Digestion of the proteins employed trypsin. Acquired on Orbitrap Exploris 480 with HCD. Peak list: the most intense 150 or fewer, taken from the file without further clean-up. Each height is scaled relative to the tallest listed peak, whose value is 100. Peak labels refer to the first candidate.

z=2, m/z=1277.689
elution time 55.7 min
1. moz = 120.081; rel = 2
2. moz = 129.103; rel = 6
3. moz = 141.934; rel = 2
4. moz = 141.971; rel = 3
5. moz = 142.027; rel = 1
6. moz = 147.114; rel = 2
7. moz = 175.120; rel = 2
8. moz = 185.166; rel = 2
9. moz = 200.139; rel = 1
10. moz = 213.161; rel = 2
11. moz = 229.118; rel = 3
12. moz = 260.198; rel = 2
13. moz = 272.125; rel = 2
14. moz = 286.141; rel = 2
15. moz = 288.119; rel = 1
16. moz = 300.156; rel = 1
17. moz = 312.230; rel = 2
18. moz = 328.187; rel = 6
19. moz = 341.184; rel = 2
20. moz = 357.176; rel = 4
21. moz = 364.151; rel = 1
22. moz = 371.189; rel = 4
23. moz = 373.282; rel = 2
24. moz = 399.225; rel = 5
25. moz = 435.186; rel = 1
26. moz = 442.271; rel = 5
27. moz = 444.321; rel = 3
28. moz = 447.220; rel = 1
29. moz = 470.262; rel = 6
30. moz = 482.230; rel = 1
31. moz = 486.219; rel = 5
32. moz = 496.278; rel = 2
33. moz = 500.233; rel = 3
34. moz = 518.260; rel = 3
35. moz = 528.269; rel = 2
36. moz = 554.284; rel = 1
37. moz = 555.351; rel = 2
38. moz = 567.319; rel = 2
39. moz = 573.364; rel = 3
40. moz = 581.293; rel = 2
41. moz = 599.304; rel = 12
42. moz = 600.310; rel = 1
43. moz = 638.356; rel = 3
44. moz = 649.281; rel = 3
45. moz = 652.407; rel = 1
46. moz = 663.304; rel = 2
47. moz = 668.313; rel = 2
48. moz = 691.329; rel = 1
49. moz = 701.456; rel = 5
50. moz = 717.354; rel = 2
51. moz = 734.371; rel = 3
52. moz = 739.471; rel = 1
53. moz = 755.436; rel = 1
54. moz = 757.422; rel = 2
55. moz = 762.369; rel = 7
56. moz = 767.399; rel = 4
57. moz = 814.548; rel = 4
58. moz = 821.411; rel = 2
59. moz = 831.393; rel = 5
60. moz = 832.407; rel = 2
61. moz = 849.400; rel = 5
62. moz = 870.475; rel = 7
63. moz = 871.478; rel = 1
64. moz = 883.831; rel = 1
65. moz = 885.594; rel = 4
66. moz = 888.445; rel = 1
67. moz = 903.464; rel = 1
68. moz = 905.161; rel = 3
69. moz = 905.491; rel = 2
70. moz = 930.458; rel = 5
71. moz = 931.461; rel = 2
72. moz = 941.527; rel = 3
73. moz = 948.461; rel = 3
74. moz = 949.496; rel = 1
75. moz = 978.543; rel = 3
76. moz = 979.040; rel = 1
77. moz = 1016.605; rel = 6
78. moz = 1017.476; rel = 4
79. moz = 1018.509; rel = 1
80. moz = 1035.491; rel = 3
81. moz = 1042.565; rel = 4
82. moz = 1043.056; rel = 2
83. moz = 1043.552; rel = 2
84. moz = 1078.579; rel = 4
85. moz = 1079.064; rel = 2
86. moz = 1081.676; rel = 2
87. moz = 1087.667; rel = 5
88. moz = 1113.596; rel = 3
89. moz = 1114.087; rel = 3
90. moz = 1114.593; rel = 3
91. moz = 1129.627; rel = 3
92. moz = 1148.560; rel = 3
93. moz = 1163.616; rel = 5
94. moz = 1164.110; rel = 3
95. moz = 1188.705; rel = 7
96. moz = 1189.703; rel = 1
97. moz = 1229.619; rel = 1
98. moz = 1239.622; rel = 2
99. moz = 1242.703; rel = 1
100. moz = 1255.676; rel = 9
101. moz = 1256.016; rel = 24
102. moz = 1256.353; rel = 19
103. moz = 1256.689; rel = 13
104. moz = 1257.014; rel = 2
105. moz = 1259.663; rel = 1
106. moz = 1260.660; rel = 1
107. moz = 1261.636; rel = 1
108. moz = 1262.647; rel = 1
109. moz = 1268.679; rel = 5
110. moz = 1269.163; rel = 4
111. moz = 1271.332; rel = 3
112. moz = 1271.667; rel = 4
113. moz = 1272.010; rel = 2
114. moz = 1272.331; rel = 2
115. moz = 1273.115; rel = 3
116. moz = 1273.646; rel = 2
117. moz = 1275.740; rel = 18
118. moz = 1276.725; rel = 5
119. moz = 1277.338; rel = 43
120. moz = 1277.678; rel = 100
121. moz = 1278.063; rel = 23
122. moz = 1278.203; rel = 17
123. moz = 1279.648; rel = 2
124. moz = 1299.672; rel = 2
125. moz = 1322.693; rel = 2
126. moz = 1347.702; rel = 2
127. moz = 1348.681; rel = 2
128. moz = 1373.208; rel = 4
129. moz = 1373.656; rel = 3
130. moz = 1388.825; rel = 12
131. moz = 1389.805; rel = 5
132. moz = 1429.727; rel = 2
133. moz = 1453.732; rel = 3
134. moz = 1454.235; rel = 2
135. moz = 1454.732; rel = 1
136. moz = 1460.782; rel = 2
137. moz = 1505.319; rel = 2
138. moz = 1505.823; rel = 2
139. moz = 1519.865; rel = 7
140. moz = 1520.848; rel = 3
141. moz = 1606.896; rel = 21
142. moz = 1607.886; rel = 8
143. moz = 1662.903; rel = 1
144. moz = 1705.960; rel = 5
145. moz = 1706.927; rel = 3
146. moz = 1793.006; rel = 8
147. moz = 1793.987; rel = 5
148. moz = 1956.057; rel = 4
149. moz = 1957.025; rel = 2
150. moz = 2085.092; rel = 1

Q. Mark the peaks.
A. 147.11 is y1; 260.20 is y2; 373.28 is y3; 444.32 is y4; 573.36 is y5; 701.46 is y6; 814.55 is y7; 885.59 is y8; 1016.61 is y9; 1087.67 is y10; 1188.71 is y11; 1275.74 is y12; 1388.83 is y13; 1519.87 is y14; 1606.90 is y15; 1705.96 is y16; 1793.01 is y17; 1956.06 is y18; 978.54 is y18^2; 2085.09 is y19; 1078.58 is y20^2; 1163.62 is y22^2; 229.12 is b2; 328.19 is b3; 399.23 is b4; 470.26 is b5; 599.30 is b6; 762.37 is b7; 849.40 is b8; 948.46 is b9; 1035.49 is b10; 1279.65 is b12; 129.10 is y1-H2O; 555.35 is y5-H2O; 581.29 is b6-H2O; 831.39 is b8-H2O; 930.46 is b9-H2O; 1017.48 is b10-H2O; 1261.64 is b12-H2O; 734.37 is a7; 821.41 is a8; 1268.68 is parent-H2O^2; 1269.16 is parent-NH3^2; 1277.68 is parent^2; 272.13 is int(AAE); 286.14 is int(DVA); 357.18 is int(DVAA); 364.15 is int(AEY); 435.19 is int(AAEY); 600.31 is b6 13C; 931.46 is b9-H2O 13C; 979.04 is y18^2 13C; 1164.11 is y22^2 13C; 1189.70 is y11 13C; 1262.65 is b12-H2O 13C; 1607.89 is y15 13C

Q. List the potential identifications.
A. {"LDVAAEYSVSMLSTAMALKEALIK": "confident"}
Probable second peptide in the scan: EGTVEDGSAQITVSASAESDEIKDLWATAPAAIAGQDK (3+), giving 288.12 is b3; 447.22 is y4; 518.26 is y5; 870.48 is y9; 1113.60 is y12; 1299.67 is y13